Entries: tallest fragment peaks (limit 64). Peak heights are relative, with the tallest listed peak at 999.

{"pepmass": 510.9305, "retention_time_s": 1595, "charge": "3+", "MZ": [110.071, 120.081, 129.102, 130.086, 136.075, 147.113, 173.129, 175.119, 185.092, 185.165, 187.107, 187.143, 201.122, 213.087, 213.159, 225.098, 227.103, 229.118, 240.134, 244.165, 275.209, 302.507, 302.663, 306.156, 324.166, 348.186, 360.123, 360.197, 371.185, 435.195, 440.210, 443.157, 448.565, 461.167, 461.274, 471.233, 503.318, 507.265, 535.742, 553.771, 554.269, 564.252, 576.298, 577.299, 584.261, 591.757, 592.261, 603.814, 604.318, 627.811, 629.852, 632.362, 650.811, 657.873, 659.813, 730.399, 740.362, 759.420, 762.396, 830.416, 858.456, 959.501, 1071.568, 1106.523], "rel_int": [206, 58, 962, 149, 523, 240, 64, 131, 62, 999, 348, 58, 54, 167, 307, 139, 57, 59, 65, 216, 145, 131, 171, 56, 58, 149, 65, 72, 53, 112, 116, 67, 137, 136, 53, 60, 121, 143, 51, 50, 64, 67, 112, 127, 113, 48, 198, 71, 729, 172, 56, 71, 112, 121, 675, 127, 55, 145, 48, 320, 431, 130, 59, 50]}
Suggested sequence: IVPDM(+15.99)TPEEVEKK
Confidence in the match: 0.99
Chemical formula: C66H111N15O24S
Bond coverage: 8 of 12
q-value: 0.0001
Organism: Nasonia vitripennis
Stretches of unproven order: I1-V2, P3-D4, P7-E8, V10-E11
Peak annotations: {"y1": 147.113, "y2": 275.209, "y4": 503.318, "y5": 632.362, "y7": 858.456, "y8": 959.501, "y9++": 553.771, "y11++": 659.813, "y11+++": 440.210, "b2": 213.159, "y1-H2O": 129.102, "y1-NH3": 130.086, "y11-CH4SO++": 627.811, "y11-H2O++": 650.811, "b5-H2O": 554.269, "a2": 185.165, "int(PDM(+15.99))": 360.123, "int(PDM(+15.99)T)": 461.167}

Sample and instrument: Sampled organism(s): Nasonia vitripennis. Cleavage enzyme: trypsin. Measured on Q Exactive HF.